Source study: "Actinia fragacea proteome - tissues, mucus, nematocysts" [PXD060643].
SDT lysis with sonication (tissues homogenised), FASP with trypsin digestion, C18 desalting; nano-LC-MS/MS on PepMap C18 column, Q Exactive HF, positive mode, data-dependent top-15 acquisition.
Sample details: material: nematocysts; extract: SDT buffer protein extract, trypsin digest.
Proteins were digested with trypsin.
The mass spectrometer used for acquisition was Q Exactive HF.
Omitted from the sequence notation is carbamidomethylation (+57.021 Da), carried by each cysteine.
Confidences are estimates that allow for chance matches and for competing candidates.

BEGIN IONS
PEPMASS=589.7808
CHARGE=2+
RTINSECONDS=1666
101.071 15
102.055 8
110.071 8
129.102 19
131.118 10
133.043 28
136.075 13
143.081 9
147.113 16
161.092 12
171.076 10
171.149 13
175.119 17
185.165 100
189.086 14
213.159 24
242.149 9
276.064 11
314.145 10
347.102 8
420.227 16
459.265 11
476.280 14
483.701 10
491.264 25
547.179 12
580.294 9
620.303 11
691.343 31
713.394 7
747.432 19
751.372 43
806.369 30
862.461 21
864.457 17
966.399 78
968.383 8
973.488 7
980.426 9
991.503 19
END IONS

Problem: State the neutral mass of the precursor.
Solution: The expression (m/z − 1.00728) × 2 evaluates to 1177.547 Da.

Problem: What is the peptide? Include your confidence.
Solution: {"VICDAEACIK": "99%"}

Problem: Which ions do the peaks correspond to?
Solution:
- 147.113: y1
- 420.227: y3
- 491.264: y4
- 620.303: y5
- 691.343: y6
- 806.369: y7
- 966.399: y8
- 483.701: y8++
- 213.159: b2
- 129.102: y1-H2O
- 185.165: a2
- 276.064: int(CD)
- 347.102: int(CDA)
- 102.055: immonium E
- 133.043: immonium C(cam)